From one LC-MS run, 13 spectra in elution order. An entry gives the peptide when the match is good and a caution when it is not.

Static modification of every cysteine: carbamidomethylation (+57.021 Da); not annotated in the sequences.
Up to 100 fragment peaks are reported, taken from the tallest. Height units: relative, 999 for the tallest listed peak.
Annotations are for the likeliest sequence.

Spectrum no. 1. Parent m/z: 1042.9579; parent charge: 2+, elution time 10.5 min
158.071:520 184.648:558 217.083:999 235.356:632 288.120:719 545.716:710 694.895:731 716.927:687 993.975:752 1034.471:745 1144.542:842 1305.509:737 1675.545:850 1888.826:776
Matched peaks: [(217.083, "b2"), (288.120, "b3"), (993.975, "precursor-H3PO4 2+"), (1144.542, "y10")]
Candidate peptides:
#1 TDAQKTES[Phospho]PAEGKEQEEK (confidence 50%)
#2 TDAQKT[Phospho]ESPAEGKEQEEK (confidence 10%)
The fragments leave the site open.

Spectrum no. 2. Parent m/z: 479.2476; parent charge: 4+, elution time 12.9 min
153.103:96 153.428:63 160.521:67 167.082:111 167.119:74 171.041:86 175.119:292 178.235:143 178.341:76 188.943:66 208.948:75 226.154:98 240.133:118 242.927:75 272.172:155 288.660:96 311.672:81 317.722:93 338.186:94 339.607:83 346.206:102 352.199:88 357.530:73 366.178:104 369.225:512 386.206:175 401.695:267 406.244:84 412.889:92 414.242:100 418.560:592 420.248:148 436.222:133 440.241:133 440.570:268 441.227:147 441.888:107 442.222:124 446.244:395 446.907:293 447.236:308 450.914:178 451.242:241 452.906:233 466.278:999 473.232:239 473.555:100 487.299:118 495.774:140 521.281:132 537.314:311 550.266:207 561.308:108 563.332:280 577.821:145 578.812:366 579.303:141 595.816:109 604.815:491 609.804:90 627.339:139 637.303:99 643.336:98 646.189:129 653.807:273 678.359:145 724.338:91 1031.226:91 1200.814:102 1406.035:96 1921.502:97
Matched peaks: [(175.119, "y1"), (272.172, "y2"), (352.199, "y3-NH3"), (369.225, "y3"), (466.278, "y4"), (495.774, "b8 2+"), (550.266, "b4"), (563.332, "y5"), (578.812, "b10-H3PO4 2+"), (609.804, "y11-H2O 2+"), (627.339, "b11-H3PO4 2+"), (678.359, "b5")]
Candidate peptides:
#1 YRTEKPSKS[Phospho]PPPPPPR (confidence 95%)
Monoisotopic mass: 1912.9560 Da
Share of listed intensity explained: 28%
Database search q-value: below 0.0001
Organism: Mus musculus

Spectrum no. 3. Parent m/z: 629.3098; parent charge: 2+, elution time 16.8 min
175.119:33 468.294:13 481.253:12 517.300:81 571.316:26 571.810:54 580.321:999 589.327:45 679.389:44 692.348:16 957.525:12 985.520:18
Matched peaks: [(175.119, "y1"), (468.294, "y4"), (481.253, "b5-H3PO4"), (517.300, "y9 2+"), (580.321, "precursor-H3PO4 2+"), (679.389, "y6"), (692.348, "b7-H3PO4"), (985.520, "b10-H3PO4")]
Candidate peptides:
#1 GS[Phospho]PTRPNPPVR (confidence 90%)
Monoisotopic mass: 1256.6027 Da
Share of listed intensity explained: 90%
Organism: Mus musculus

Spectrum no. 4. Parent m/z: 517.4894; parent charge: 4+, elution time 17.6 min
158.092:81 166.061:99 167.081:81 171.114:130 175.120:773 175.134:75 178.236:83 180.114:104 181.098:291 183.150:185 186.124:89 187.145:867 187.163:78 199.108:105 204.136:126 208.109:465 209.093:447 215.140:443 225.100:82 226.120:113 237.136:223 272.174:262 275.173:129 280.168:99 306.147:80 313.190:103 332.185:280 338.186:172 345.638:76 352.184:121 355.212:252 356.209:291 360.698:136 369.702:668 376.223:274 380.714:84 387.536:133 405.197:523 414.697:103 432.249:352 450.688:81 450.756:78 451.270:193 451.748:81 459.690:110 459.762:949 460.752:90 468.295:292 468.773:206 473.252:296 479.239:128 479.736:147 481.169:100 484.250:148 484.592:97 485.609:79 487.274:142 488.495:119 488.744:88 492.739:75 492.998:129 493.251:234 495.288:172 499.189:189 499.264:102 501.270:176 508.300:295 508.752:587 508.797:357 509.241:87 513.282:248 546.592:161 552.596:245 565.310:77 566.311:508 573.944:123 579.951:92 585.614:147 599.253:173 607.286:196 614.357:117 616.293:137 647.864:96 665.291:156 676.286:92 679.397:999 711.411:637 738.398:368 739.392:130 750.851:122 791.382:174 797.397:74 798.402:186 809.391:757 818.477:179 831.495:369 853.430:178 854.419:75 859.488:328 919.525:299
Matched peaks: [(186.124, "y2-H2O"), (187.145, "a2"), (204.136, "y2"), (215.140, "b2"), (275.173, "y3"), (360.698, "y7-H2O 2+"), (369.702, "y7 2+"), (376.223, "y4"), (387.536, "y11 3+"), (405.197, "b8-H3PO4 2+"), (451.270, "b4"), (492.998, "precursor-H3PO4 4+"), (493.251, "precursor-H3PO4 4+ 13C"), (513.282, "y5"), (616.293, "b12-H3PO4 2+"), (665.291, "b12 2+"), (738.398, "y7"), (809.391, "b8-H3PO4"), (853.430, "y8")]
Candidate peptides:
#1 TLVHSSS[Phospho]DGHIDPQHTAGK (confidence 35%)
#2 TLVHSS[Phospho]SDGHIDPQHTAGK (confidence 35%)
#3 TLVHS[Phospho]SSDGHIDPQHTAGK (confidence 30%)
The fragments leave the site open.
Organism: Mus musculus

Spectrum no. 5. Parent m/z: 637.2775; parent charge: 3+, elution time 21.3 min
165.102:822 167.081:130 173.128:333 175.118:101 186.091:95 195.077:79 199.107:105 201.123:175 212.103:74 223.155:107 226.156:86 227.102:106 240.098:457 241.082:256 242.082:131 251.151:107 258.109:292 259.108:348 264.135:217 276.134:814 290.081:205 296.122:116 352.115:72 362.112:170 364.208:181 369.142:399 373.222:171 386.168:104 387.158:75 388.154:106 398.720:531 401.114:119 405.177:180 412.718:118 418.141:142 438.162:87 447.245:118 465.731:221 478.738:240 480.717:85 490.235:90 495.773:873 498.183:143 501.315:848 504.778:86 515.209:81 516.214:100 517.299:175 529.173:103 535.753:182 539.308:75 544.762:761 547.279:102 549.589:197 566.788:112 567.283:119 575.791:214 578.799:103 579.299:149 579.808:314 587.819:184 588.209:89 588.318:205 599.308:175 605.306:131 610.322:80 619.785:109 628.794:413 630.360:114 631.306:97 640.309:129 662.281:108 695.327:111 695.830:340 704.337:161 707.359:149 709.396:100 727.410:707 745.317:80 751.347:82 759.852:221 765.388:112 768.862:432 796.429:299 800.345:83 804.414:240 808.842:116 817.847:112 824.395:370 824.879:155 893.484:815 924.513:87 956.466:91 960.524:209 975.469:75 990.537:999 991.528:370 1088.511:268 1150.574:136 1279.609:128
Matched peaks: [(199.107, "internal PT"), (227.102, "internal PE"), (240.098, "internal QE-H2O"), (258.109, "internal QE"), (259.108, "b2-NH3"), (276.134, "b2"), (290.081, "internal EC"), (362.112, "internal PPS[Phospho]"), (364.208, "y6 2+"), (386.168, "internal QEQ"), (388.154, "b3-NH3"), (398.720, "y7-H3PO4 2+"), (405.177, "b3"), (418.141, "internal QEC"), (447.245, "y8-H3PO4 2+"), (495.773, "y9-H3PO4 2+"), (501.315, "y4"), (515.209, "internal QEQE"), (516.214, "b4-NH3"), (535.753, "y9-H2O 2+"), (544.762, "y9 2+"), (575.791, "y10-H3PO4 2+"), (588.209, "internal PPS[Phospho]PE"), (630.360, "y5"), (640.309, "y11-H3PO4 2+"), (662.281, "b5"), (704.337, "y12-H3PO4 2+"), (709.396, "y6-H2O"), (727.410, "y6"), (768.862, "y13-H3PO4 2+"), (796.429, "y7-H3PO4"), (808.842, "y13-H2O 2+"), (817.847, "y13 2+"), (893.484, "y8-H3PO4"), (990.537, "y9-H3PO4"), (1088.511, "y9"), (1150.574, "y10-H3PO4"), (1279.609, "y11-H3PO4")]
Candidate peptides:
#1 FQEQECPPS[Phospho]PEPTRK (confidence 99%)
Monoisotopic mass: 1908.8077 Da
Share of listed intensity explained: 53%
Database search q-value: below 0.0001
Organism: Mus musculus

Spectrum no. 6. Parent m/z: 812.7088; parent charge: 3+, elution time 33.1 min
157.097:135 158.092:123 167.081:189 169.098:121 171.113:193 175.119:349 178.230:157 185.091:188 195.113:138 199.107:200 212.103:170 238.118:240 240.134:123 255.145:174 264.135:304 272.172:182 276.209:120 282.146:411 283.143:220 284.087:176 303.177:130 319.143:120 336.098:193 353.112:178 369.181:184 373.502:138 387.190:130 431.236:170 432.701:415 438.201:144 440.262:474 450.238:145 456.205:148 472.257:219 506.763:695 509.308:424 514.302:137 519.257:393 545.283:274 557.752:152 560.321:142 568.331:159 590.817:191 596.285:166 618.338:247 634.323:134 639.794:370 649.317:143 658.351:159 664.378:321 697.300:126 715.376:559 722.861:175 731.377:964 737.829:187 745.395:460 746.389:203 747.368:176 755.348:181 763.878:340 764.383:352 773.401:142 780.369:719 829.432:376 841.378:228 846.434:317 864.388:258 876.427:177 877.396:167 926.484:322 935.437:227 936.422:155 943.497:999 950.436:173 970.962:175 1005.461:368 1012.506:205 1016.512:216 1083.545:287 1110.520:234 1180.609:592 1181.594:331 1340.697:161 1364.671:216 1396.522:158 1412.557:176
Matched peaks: [(158.092, "y1-NH3"), (175.119, "y1"), (240.134, "b3"), (264.135, "internal SPP-H2O"), (282.146, "internal SPP"), (303.177, "y3"), (336.098, "internal PAS[Phospho]"), (387.190, "internal PTTS"), (431.236, "y4"), (450.238, "internal PPSPA"), (472.257, "y9 2+"), (506.763, "y10-H3PO4 2+"), (545.283, "y5"), (634.323, "y13-H3PO4 2+"), (639.794, "y12 2+"), (731.377, "y15-H3PO4 2+"), (745.395, "y7"), (780.369, "y15 2+"), (846.434, "y8"), (877.396, "b10"), (943.497, "y9"), (1012.506, "y10-H3PO4"), (1083.545, "y11-H3PO4"), (1180.609, "y12-H3PO4")]
Candidate peptides:
#1 AAPTTSSSSSPPSPAS[Phospho]PTSLNQGAR (confidence 99%)
Monoisotopic mass: 2435.0966 Da
Share of listed intensity explained: 39%
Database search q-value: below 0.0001

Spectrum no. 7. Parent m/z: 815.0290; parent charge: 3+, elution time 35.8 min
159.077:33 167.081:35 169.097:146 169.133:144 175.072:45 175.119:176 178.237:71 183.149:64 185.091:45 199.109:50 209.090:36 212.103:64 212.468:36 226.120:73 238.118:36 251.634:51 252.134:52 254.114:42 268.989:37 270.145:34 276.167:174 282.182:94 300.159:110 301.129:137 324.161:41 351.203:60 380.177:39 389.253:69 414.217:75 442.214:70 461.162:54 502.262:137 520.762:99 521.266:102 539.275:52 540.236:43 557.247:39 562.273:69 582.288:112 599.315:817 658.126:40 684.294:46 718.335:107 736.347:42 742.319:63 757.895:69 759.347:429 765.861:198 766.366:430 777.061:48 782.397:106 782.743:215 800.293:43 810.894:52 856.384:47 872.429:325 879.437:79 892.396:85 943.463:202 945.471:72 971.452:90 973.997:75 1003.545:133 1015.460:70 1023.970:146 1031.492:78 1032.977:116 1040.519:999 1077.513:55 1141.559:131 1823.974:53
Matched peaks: [(167.081, "internal SP-H2O"), (169.097, "internal PA"), (175.072, "b2"), (175.119, "y1"), (185.091, "internal SP"), (199.109, "internal TP"), (251.634, "y4 2+"), (252.134, "internal TPA-H2O"), (254.114, "b3-H2O"), (270.145, "internal TPA"), (276.167, "y2"), (282.182, "internal PAL"), (300.159, "y5 2+"), (380.177, "y6 2+"), (442.214, "internal PALC"), (502.262, "y4"), (520.762, "y9 2+"), (521.266, "y9 2+ 13C"), (562.273, "internal PVNNH"), (582.288, "y5-NH3"), (599.315, "y5"), (742.319, "y6-NH3"), (759.347, "y6"), (872.429, "y7"), (892.396, "b9-H3PO4"), (943.463, "y8"), (1040.519, "y9"), (1141.559, "y10")]
Candidate peptides:
#1 SSPVNNHSS[Phospho]PSQTPALCPPETR (confidence 70%)
#2 SSPVNNHS[Phospho]SPSQTPALCPPETR (confidence 15%)
#3 SSPVNNHSSPS[Phospho]QTPALCPPETR (confidence 10%)
The fragments leave the site open.
Organism: Mus musculus

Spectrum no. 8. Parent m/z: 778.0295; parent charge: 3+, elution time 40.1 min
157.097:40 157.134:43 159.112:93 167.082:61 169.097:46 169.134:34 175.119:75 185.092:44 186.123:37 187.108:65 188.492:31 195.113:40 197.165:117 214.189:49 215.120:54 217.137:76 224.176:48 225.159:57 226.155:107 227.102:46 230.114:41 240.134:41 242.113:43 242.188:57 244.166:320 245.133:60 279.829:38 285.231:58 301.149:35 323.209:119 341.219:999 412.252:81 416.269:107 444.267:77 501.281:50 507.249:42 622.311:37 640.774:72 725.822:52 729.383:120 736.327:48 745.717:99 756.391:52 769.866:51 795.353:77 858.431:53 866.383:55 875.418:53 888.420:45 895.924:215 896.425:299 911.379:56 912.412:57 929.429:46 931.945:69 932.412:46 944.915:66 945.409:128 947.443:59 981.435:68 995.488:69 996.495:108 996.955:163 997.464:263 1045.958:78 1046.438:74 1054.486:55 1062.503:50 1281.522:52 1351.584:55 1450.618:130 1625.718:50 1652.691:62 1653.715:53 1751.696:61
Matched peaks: [(214.189, "a2"), (224.176, "b2-H2O"), (225.159, "b2-NH3"), (226.155, "y2-H2O"), (242.188, "b2"), (244.166, "y2"), (323.209, "y3-H2O"), (341.219, "y3"), (412.252, "y4"), (416.269, "a4"), (444.267, "b4"), (895.924, "y17-H3PO4 2+"), (896.425, "y17-H3PO4 2+ 13C"), (911.379, "b16 2+"), (944.915, "y17 2+"), (945.409, "y17 2+ 13C"), (947.443, "b18-H3PO4 2+"), (996.495, "y10"), (996.955, "y19-H3PO4 2+"), (997.464, "y19-H3PO4 2+ 13C"), (1045.958, "y19 2+")]
Candidate peptides:
#1 KIMAPPERDMS[Phospho]PSEGDVAPPK (confidence 90%)
Monoisotopic mass: 2331.0640 Da
Share of listed intensity explained: 53%
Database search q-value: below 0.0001
Organism: Mus musculus

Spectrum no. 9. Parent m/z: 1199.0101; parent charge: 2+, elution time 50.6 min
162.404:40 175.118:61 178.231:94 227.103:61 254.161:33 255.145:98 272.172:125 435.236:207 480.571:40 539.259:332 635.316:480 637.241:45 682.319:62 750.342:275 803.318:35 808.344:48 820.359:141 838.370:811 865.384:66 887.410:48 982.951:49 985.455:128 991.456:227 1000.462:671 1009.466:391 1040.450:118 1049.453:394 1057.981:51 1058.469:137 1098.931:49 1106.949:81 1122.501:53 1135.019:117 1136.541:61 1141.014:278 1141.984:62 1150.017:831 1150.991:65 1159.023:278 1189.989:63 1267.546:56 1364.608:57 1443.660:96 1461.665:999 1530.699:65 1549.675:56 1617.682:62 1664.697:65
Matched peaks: [(175.118, "y1"), (227.103, "internal PE"), (254.161, "y2-H2O"), (255.145, "y2-NH3"), (272.172, "y2"), (435.236, "y3"), (635.316, "y5"), (682.319, "b6"), (750.342, "y6"), (838.370, "b8-H3PO4"), (865.384, "y7"), (887.410, "y16-H3PO4 2+"), (1000.462, "y18-H3PO4 2+"), (1040.450, "y18-H2O 2+"), (1049.453, "y18 2+"), (1057.981, "y19-H3PO4 2+"), (1106.949, "y19 2+"), (1136.541, "y10"), (1150.017, "precursor-H3PO4 2+"), (1189.989, "precursor-H2O 2+"), (1267.546, "y11"), (1364.608, "y12"), (1443.660, "y13-H2O"), (1461.665, "y13"), (1530.699, "y14-H3PO4"), (1549.675, "b15-H3PO4"), (1664.697, "b16-H3PO4")]
Candidate peptides:
#1 SPDPERSS[Phospho]PPMLSADDAEYPR (confidence 95%)
Monoisotopic mass: 2395.9992 Da
Share of listed intensity explained: 69%
Organism: Mus musculus

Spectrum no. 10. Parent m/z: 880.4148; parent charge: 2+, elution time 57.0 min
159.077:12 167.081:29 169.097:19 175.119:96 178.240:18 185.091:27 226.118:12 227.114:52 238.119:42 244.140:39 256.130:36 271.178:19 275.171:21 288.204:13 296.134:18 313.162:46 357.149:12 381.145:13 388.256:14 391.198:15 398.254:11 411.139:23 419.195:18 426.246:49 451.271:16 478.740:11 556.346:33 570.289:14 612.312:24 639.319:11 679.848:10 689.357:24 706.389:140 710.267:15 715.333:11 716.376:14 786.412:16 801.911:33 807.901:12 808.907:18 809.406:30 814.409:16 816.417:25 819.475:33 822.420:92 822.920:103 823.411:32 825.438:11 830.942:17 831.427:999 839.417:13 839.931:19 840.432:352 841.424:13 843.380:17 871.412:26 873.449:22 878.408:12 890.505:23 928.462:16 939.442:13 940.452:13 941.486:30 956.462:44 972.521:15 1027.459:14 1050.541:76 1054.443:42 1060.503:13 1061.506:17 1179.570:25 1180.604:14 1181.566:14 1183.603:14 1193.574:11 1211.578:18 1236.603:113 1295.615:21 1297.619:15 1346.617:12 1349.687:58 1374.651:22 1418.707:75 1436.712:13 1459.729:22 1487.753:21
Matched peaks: [(159.077, "internal SA"), (167.081, "internal PS-H2O"), (175.119, "y1"), (185.091, "internal PS"), (227.114, "b2-NH3"), (238.119, "internal PSA-H2O"), (244.140, "b2"), (256.130, "internal PSA"), (271.178, "y2-NH3"), (288.204, "y2"), (313.162, "b3-H3PO4"), (411.139, "b3"), (419.195, "internal PSAY"), (426.246, "b4-H3PO4"), (451.271, "y3"), (478.740, "b9-H3PO4 2+"), (612.312, "b6-H3PO4"), (689.357, "y6-NH3"), (706.389, "y6"), (819.475, "y7"), (831.427, "precursor-H3PO4 2+"), (843.380, "b8-H3PO4"), (871.412, "precursor-H2O 2+"), (890.505, "y8"), (956.462, "b9-H3PO4"), (1050.541, "y9"), (1054.443, "b9"), (1179.570, "y10"), (1211.578, "b12-H3PO4"), (1236.603, "y11"), (1349.687, "y12"), (1374.651, "b13-H3PO4"), (1418.707, "y13-H3PO4")]
Candidate peptides:
#1 SRS[Phospho]IGECALPSAYIR (confidence 98%)
Monoisotopic mass: 1758.8124 Da
Share of listed intensity explained: 62%
Organism: Mus musculus

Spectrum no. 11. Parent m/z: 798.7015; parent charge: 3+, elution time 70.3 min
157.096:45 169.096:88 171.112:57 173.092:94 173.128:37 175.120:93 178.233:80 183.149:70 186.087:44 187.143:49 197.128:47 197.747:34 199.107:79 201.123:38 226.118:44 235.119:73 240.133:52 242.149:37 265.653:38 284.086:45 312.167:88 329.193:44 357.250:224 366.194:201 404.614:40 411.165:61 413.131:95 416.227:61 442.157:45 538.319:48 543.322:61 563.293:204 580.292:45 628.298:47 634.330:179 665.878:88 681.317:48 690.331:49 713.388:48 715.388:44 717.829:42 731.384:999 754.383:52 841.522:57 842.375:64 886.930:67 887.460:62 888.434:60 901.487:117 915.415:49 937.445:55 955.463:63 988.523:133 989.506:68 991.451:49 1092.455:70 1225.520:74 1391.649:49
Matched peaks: [(169.096, "internal PA"), (171.112, "internal GL"), (173.092, "b2"), (175.120, "y1"), (186.087, "internal AN"), (197.128, "internal PV"), (312.167, "y3-NH3"), (329.193, "y3"), (366.194, "y7 2+"), (416.227, "y4"), (563.293, "y5"), (634.330, "y6"), (731.384, "y7"), (901.487, "y9"), (988.523, "y10"), (1092.455, "b10")]
Candidate peptides:
#1 TANSS[Phospho]PVHFAEGQSGLPAFSPGR (confidence 70%)
#2 TANS[Phospho]SPVHFAEGQSGLPAFSPGR (confidence 20%)
The fragments leave the site open.
Organism: Mus musculus

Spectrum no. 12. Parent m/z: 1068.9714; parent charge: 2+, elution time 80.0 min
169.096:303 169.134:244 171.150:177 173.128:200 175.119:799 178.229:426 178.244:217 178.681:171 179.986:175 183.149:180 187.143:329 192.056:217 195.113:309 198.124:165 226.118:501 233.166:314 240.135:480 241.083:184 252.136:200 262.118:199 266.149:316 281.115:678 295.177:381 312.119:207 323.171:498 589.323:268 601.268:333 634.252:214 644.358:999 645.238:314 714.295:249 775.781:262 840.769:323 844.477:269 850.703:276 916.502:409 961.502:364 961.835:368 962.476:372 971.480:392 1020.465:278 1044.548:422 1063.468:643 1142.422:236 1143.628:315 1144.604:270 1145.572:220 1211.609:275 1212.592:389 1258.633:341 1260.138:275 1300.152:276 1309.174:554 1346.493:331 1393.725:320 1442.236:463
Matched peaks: [(175.119, "y1"), (198.124, "b2-H3PO4"), (644.358, "y5"), (844.477, "y7"), (1044.548, "y9"), (1143.628, "y10"), (1258.633, "y11")]
Candidate peptides:
#1 KS[Phospho]STVS[Phospho]EDVEATVPMLQR (confidence 30%)
#2 KS[Phospho]S[Phospho]TVSEDVEATVPMLQR (confidence 15%)
#3 KS[Phospho]ST[Phospho]VSEDVEATVPMLQR (confidence 15%)
#4 KSS[Phospho]TVS[Phospho]EDVEATVPMLQR (confidence 10%)
The fragments leave the site open.

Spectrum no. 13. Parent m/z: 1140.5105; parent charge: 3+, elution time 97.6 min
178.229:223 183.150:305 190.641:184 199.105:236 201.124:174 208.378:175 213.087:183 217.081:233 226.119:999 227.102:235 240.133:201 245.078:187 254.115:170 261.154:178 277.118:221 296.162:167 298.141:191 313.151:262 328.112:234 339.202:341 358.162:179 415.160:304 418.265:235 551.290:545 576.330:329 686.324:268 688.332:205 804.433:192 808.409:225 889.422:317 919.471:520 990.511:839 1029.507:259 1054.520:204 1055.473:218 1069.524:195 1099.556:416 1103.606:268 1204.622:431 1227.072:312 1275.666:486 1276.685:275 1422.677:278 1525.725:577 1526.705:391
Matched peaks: [(201.124, "y2-NH3"), (339.202, "internal PQL"), (418.265, "y4"), (551.290, "b5"), (576.330, "y6"), (804.433, "y8"), (808.409, "b8-H3PO4"), (919.471, "y9"), (990.511, "y10"), (1103.606, "y11"), (1204.622, "y12"), (1275.666, "y13")]
Candidate peptides:
#1 HLSNVSS[Phospho]TGSIDM[Oxidation]VDS[Phospho]PQLATLADEVSASLAK (confidence 25%)
#2 HLSNVSSTGS[Phospho]IDM[Oxidation]VDS[Phospho]PQLATLADEVSASLAK (confidence 20%)
#3 HLSNVS[Phospho]STGSIDM[Oxidation]VDS[Phospho]PQLATLADEVSASLAK (confidence 15%)
#4 HLSNVSST[Phospho]GSIDM[Oxidation]VDS[Phospho]PQLATLADEVSASLAK (confidence 10%)
The fragments leave the site open.

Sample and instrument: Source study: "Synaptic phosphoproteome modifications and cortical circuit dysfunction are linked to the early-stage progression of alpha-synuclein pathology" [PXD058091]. The material is from Mus musculus. Digestion of the proteins employed trypsin. For these measurements the instrument was Orbitrap Fusion Lumos and fragmentation was done by HCD.